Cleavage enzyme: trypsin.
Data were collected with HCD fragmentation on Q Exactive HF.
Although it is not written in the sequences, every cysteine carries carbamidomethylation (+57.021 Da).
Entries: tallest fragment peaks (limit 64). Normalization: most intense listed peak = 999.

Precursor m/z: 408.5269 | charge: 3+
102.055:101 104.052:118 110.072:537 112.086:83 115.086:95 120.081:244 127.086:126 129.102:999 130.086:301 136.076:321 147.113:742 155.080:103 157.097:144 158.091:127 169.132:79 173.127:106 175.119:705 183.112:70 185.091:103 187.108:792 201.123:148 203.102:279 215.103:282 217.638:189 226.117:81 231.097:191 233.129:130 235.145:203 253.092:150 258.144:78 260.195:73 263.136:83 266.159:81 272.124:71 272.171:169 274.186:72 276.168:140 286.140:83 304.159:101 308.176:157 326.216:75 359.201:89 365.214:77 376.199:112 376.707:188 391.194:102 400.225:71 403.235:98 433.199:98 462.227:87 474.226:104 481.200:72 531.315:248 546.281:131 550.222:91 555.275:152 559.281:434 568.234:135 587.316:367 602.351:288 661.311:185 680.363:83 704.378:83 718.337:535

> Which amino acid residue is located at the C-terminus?
The residue is arginine (R).

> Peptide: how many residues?
A total of 11 residues.

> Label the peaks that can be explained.
mz,ion
102.055,imm(E)
110.072,imm(H)
112.086,imm(R-NH3)
158.091,y1-NH3
175.119,y1
253.092,b2
304.159,y2
391.194,y3
462.227,y4
481.200,b4
550.222,b5-H2O
559.281,y5
568.234,b5

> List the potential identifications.
HDIDSPPASER
Assignment confidence: 99%

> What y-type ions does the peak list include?
y1, y2, y3, y4 and y5.

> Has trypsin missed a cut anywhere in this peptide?
Missed sites: 0.